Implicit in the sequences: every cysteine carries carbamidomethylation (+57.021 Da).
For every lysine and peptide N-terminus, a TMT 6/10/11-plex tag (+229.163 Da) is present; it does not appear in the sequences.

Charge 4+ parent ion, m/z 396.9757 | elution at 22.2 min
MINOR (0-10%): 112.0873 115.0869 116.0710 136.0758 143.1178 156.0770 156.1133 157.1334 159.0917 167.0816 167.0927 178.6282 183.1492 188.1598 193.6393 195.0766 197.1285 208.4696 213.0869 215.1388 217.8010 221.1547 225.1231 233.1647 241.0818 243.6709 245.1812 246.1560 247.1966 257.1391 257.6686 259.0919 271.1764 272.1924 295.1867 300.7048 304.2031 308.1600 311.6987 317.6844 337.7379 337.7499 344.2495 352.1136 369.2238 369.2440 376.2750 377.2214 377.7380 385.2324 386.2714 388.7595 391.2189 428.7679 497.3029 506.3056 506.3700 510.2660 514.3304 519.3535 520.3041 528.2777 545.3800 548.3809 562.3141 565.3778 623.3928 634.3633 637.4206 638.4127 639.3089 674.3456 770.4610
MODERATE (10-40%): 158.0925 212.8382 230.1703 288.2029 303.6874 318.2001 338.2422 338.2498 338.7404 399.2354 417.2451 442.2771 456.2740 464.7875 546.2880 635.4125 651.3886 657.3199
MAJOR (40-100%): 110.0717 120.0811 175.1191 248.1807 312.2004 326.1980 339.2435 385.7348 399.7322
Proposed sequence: RQHFLQEELR (confidence 0.99)
Chemical formula: C67[13C]4H114N21[15N]O19
Monoisotopic mass: 1583.8735 Da
Observed mass: 1583.874 Da
Order taken from the database: none
Peak assignments:
ion	m/z
imm H	110.0717
imm R-17	112.0873
imm F	120.0811
y_1-17	158.0925
y_1	175.1191
b_1(2+)	193.6393
b_3(3+)	217.8010
whole tag	230.1703
internal EE-18	241.0818
b_2(2+)	257.6686
internal EE	259.0919
y_2-17	271.1764
y_2	288.2029
b_3-17(2+)	317.6844
b_3(2+)	326.1980
b_1	386.2714
b_4-17(2+)	391.2189
y_3-18	399.2354
b_4(2+)	399.7322
y_3	417.2451
b_5(2+)	456.2740
b_2-17	497.3029
b_2	514.3304
b_6(2+)	520.3041
y_4-18	528.2777
y_4	546.2880
a_3	623.3928
b_3-17	634.3633
b_3	651.3886
y_5-17	657.3199
y_5	674.3456

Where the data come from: The sample is from Synechococcus elongatus PCC 7942 = FACHB-805. The digest was prepared with trypsin. These spectra were measured on Q Exactive HF.